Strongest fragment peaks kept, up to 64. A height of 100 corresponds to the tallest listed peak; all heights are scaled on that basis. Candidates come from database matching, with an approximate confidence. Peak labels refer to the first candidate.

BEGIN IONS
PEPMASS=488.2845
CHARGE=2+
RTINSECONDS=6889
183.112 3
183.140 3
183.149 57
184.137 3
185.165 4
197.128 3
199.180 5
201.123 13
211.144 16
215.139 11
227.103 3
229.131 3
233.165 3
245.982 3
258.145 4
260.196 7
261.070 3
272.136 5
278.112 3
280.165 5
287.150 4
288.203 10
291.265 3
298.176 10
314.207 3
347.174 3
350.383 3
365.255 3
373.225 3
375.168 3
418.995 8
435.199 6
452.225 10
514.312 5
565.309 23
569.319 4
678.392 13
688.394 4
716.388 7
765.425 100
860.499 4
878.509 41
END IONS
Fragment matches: y3 +YNR at 452.225; y4 +I at 565.309; y5 +L at 678.392; y6 +S at 765.425; y7 +L at 878.509; b2 +PL at 211.144; b3 +S at 298.176; y2-17 at 272.136; y3-17 at 435.199; y7-18 at 860.499; b3-18 at 280.165; a2 at 183.149; internal LS-18 at 183.112; internal LS at 201.123; internal YN at 278.112; internal LSL at 314.207
Leading candidate: PLSLIYNR [very strong, 99%]
Modifications: none | Precursor mass error: -0.5 ppm | Share of listed intensity explained: 73% | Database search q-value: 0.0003 | From protein: prolyl oligopeptidase (CT1301, Q8KCV9)

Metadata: Biological source: Chlorobaculum tepidum TLS. The sample: material: whole cell lysate; time: 40 hours post incubation. The proteins had been digested by trypsin. Fragmentation method: HCD.